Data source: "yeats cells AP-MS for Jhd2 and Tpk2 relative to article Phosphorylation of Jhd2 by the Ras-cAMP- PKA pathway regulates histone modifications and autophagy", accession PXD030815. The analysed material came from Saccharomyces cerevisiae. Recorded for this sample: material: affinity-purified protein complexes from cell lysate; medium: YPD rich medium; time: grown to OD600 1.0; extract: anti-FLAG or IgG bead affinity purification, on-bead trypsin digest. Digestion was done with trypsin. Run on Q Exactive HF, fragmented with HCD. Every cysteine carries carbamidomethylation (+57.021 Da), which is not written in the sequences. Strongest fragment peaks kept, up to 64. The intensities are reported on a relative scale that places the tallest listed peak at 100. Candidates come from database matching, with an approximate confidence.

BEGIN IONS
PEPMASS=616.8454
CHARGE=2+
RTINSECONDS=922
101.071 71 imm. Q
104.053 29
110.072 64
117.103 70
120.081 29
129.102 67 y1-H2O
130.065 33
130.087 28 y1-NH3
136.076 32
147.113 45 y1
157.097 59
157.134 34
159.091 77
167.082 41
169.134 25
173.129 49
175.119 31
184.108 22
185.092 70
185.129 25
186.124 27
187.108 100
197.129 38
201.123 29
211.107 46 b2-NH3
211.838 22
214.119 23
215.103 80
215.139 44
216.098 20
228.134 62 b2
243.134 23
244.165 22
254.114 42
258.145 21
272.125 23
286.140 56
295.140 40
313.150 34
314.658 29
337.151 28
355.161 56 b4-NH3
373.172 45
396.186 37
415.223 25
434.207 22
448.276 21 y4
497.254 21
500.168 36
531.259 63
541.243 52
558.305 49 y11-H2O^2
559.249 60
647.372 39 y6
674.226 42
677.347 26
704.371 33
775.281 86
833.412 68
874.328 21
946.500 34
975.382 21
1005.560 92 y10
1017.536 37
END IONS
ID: VQGSTLAQLTSK
Match probability: 75%
Alternatives: none
Measured neutral mass: 1231.676 Da